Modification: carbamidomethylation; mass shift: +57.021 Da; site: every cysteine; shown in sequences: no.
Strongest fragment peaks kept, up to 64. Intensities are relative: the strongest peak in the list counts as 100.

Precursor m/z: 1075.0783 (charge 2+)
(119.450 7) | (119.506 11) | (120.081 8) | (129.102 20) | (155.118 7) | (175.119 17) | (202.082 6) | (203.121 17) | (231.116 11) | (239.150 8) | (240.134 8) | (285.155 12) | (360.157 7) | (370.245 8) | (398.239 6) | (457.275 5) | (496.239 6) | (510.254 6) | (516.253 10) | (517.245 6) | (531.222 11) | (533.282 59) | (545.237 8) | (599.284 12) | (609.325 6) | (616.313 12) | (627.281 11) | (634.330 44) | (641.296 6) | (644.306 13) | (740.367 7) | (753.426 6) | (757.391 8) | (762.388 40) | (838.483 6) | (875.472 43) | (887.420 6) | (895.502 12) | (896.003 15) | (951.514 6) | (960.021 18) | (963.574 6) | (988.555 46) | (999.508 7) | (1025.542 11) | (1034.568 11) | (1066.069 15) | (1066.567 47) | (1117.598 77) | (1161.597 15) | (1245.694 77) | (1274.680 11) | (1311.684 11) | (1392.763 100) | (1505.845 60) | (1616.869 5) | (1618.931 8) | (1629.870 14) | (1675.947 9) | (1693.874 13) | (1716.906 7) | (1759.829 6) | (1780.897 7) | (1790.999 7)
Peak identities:
| m/z | ion |
|---|---|
| 175.119 | y1+ |
| 533.282 | y4+ |
| 634.330 | y5+ |
| 762.388 | y6+ |
| 875.472 | y7+ |
| 988.555 | y8+ |
| 1117.598 | y9+ |
| 1245.694 | y10+ |
| 1392.763 | y11+ |
| 1505.845 | y12+ |
| 753.426 | y12++ |
| 1618.931 | y13+ |
| 1675.947 | y14+ |
| 838.483 | y14++ |
| 895.502 | y15++ |
| 960.021 | y16++ |
| 1025.542 | y17++ |
| 231.116 | b2+ |
| 360.157 | b3+ |
| 531.222 | b5+ |
| 644.306 | b6+ |
| 757.391 | b7+ |
| 1161.597 | b10+ |
| 1274.680 | b11+ |
| 1616.869 | b14+ |
| 516.253 | y4-NH3+ |
| 951.514 | y16-NH3++ |
| 627.281 | b6-NH3+ |
| 740.367 | b7-NH3+ |
| 203.121 | a2+ |
| 616.313 | a6+ |
| 1066.069 | prec-H2O++ |
| 1066.567 | prec-NH3++ |
| 285.155 | internal-NGL |
| 398.239 | internal-NGLL |
| 120.081 | F immonium |
| 896.003 | y15++ iso1 |
Putative IDs:
1. VMENGLLFKELLQTPNFR, 0.99
Modifications: none
Molecular formula: C98H157N25O27S
Calculated mass: 2148.1401 Da
Share of listed intensity explained: 80%
Bond coverage: 15 of 17
From protein: Glycerol-3-phosphate dehydrogenase 1-like protein (GPD1L, Q8N335)
Species: Homo sapiens

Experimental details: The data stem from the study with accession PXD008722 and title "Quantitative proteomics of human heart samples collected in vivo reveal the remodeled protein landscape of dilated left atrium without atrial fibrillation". Organism: Homo sapiens. Experimental condition: material: right atrium biopsy; clinical group: mitral valve regurgitation; fraction: 6. The sample was digested using trypsin. Instrument: Q Exactive; fragmentation: HCD.